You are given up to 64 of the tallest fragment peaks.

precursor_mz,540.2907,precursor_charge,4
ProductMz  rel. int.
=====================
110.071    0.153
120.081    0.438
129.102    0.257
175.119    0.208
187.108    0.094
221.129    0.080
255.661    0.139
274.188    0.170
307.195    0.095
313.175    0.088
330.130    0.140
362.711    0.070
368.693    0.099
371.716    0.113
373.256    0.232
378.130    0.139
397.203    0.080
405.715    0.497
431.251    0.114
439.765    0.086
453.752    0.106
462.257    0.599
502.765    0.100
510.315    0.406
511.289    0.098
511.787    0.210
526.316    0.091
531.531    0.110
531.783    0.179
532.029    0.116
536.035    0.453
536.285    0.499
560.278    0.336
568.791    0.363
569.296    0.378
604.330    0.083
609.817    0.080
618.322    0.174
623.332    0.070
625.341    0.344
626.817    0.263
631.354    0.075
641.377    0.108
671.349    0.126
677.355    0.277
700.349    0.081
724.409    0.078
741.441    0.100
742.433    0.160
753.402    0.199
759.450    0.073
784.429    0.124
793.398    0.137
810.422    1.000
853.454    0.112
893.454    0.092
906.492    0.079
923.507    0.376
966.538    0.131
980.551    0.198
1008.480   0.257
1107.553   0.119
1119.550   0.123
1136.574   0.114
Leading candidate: KYRPLTFDDVLGQDHVVR - high
Chemical formula: C97H152N28O28 | Explained intensity: 75% | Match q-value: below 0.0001 | Organism: Akkermansia muciniphila | Precursor neutral mass: 2157.134 Da | Order not shown by the fragments: Y2-T6
Identified fragments:
810.42,y7
462.26,y8^2
536.29,precursor-NH3^4 13C
405.72,y7^2
536.04,precursor-NH3^4
120.08,imm F
510.32,y4
569.30,b9^2 13C
923.51,y8
568.79,b9^2
625.34,y5
560.28,b9-NH3^2
677.36,y17^3
626.82,y11^2
373.26,y3
511.79,y9^2
175.12,y1
753.40,y6
618.32,b10^2
274.19,y2
110.07,imm H
330.13,DDV internal
378.13,FDD internal
255.66,y4^2
793.40,y7-NH3
1119.55,b9-NH3
1136.57,b9
371.72,b6-NH3^2
641.38,b5-NH3
502.77,b8-NH3^2
741.44,b6-H2O
368.69,y6-NH3^2
893.45,b15^2
313.18,y5^2
700.35,y12^2
397.20,y7-NH3^2
609.82,b10-NH3^2
759.45,b6

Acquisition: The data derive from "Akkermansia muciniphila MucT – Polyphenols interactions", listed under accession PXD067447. The sample comes from Akkermansia muciniphila ATCC BAA-835. The enzyme used for digestion was trypsin. Tandem mass spectra were obtained on Orbitrap Exploris 480 by means of HCD fragmentation.